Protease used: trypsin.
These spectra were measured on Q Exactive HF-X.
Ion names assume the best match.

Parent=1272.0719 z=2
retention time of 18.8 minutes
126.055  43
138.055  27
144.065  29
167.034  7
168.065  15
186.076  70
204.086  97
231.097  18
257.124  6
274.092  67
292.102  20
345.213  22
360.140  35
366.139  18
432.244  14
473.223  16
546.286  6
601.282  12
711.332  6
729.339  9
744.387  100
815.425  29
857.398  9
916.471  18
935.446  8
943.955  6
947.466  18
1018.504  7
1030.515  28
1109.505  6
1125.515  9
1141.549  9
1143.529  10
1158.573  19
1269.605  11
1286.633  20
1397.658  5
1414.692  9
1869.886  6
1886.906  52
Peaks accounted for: y3 (345.21) | y4 (432.24) | y5 (546.29) | y7 (744.39) | y8 (815.43) | y9 (916.47) | y10 (1030.52) | y11 (1158.57) | y12 (1286.63) | y13 (1414.69) | b2 (231.10) | b3 (360.14) | b4 (473.22) | b5 (601.28) | b6 (729.34) | b7 (857.40) | b10 (1143.53) | y11-NH3 (1141.55) | y12-NH3 (1269.61) | y13-NH3 (1397.66) | b6-H2O (711.33) | b10-H2O (1125.52) | ox HexNAc fragment (138.06) | ox HexNAc fragment (144.07) | ox HexNAc-2H2O (168.07) | ox HexNAc-H2O (186.08) | ox HexNAc (204.09) | ox NeuAc-H2O (274.09) | ox NeuAc (292.10) | ox HexHexNAc (366.14) | Y0²⁺ (943.96) | Y0 (1886.91) | int(QQ) (257.12)
Candidate: TEELQQQNTAPTNSPTK and O-linked sugar of composition HexNAc1Hex1NeuAc1 (+656.228 Da), position not fixed by the fragments
Estimated probability: 90%
Alternatives: none